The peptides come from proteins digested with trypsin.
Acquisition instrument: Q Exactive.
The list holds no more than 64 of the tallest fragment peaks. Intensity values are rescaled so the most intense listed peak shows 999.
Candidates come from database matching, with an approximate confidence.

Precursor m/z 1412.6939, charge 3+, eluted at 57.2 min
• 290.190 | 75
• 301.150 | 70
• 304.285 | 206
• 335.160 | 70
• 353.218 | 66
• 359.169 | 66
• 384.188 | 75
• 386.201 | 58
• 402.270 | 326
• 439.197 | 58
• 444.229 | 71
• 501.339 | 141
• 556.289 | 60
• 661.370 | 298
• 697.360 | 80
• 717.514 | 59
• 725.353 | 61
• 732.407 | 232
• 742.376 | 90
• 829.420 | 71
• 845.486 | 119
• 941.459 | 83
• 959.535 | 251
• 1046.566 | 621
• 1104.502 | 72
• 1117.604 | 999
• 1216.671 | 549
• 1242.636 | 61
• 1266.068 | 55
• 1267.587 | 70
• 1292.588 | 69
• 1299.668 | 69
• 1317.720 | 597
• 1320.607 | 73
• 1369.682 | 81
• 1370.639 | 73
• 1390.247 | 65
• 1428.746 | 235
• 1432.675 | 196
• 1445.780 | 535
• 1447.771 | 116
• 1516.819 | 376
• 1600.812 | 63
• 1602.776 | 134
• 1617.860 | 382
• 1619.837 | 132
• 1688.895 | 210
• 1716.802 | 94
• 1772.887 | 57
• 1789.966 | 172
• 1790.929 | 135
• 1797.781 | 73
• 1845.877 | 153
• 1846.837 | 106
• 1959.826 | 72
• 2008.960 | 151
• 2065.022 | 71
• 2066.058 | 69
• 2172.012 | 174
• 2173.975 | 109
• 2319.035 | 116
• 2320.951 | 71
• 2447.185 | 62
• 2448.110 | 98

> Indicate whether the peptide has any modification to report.
Yes. Modification(s): carbamidomethylation on C34.

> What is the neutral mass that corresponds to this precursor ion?
(m/z − 1.00728) × 3 = 4235.060 Da.

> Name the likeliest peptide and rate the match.
VISANADAYYNHLGLNEYYFQTATAQTVASNLAC[+57.0215]VIAAK [almost certain]

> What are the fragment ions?
402.270 (y4); 501.339 (y5); 661.370 (y6); 732.407 (y7); 845.486 (y8); 959.535 (y9); 1046.566 (y10); 1117.604 (y11); 1216.671 (y12); 1317.720 (y13); 1445.780 (y14); 1516.819 (y15); 1617.860 (y16); 1688.895 (y17); 1789.966 (y18); 742.376 (b8); 1432.675 (b13); 1602.776 (b15); 1845.877 (b17); 2008.960 (b18); 2172.012 (b19); 1428.746 (y14-NH3); 353.218 (b4-H2O); 725.353 (b8-NH3); 1266.068 (b22-NH3^2); 301.150 (int(QTA)); 386.201 (int(ISAN)); 439.197 (int(YFQ)); 444.229 (int(LAC[+57.0215]V))

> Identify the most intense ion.
m/z 1117.604 = y11; the last 11 residues (ASNLACVIAAK), charge 1+.

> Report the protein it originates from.
Glutamate/leucine/phenylalanine/valine dehydrogenase family protein (TGGT1_249390, S7W941), residues 211 to 249.

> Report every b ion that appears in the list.
b8, b13, b15, b17, b18 and b19.

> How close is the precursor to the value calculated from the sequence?
The computed m/z is 1412.6951; the error is therefore -0.8 ppm.